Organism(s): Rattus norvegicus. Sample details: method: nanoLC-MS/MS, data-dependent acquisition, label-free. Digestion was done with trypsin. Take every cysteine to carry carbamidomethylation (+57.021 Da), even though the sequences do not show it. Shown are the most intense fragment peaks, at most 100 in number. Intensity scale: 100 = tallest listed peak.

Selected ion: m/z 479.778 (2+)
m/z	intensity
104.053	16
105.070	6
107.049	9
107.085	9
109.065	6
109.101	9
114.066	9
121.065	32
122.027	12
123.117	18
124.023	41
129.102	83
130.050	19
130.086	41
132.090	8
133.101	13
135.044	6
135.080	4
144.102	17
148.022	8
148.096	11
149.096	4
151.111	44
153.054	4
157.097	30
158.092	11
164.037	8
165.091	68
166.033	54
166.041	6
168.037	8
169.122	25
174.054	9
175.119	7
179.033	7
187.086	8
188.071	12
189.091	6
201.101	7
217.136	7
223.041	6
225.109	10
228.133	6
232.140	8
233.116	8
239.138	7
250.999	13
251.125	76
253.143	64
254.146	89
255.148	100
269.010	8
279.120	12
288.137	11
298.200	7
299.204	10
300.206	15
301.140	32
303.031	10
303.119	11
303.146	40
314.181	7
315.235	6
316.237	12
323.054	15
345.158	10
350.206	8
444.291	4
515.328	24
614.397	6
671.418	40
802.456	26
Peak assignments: 104.053 = Imm-M | 129.102 = a_1 | 157.097 = b_1 | 158.092 = y_1-NH3 | 175.119 = y_1 | 228.133 = internal-GVA | 232.140 = y_2 | 288.137 = b_2 | 314.181 = y_3-NH3 | 345.158 = b_3 | 444.291 = y_4 | 515.328 = y_5 | 614.397 = y_6 | 671.418 = y_7 | 802.456 = y_8
Candidates, best first:
  [Carbamyl]-IMGVALVGR	85%
Modified residues: carbamylation on the N-terminus; Elemental formula: C41H75N13O11S; Bonds covered: 7 of 8; From protein: Lymphatic vessel endothelial hyaluronan receptor 1 (Lyve1, A0ABK0LFD9); Organism: Rattus norvegicus; Precursor neutral mass: 957.541 Da; Residues whose order the peaks leave open: L6-V7